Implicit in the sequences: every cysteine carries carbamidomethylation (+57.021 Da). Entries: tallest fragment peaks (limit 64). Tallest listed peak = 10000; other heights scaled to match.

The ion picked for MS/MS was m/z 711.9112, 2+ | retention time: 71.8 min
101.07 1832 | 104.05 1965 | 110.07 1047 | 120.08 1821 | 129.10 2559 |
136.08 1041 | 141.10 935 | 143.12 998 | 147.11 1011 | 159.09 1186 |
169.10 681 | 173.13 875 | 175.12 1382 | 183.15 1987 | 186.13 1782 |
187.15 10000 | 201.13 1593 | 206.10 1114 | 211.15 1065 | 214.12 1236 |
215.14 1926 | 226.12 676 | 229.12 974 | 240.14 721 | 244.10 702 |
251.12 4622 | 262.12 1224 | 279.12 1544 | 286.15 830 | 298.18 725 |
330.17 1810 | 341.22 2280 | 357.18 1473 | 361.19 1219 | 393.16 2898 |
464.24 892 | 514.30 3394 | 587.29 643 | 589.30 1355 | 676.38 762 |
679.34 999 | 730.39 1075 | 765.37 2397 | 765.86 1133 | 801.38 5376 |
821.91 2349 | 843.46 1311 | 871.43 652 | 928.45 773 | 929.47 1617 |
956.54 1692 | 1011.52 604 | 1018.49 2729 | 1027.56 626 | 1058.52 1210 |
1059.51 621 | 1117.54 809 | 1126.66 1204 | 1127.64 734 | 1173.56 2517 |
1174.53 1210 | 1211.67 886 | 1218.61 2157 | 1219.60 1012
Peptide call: APQGLLLTDPIER
Confidence in the match: strong
Matched intensity: 16%
Cleavages seen: 8 of 12
Stretches of unproven order: G4-L5, T8-D9, P10-E12
Explained peaks: 514.30 y4+, 101.07 immonium Q, 956.54 y8+, 357.18 y6-NH3++, 175.12 y1+, 843.46 y7+, 1126.66 y10+, 730.39 y6+, 141.10 a2+, 286.15 y2-H2O+, 676.38 y12++, 169.10 b2+

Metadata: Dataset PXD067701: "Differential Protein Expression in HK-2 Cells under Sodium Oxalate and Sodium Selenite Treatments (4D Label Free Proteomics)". Sample organism: Homo sapiens. Urea lysis, FASP trypsin digestion; nanoLC (EASY nLC 1200, 30 cm C18, 150 min gradient) on Q Exactive HF-X, data-dependent acquisition, HCD top 60. Sample conditions: strain: HK-2; material: cells. The peptides result from digestion with trypsin. Ion dissociation was performed by HCD.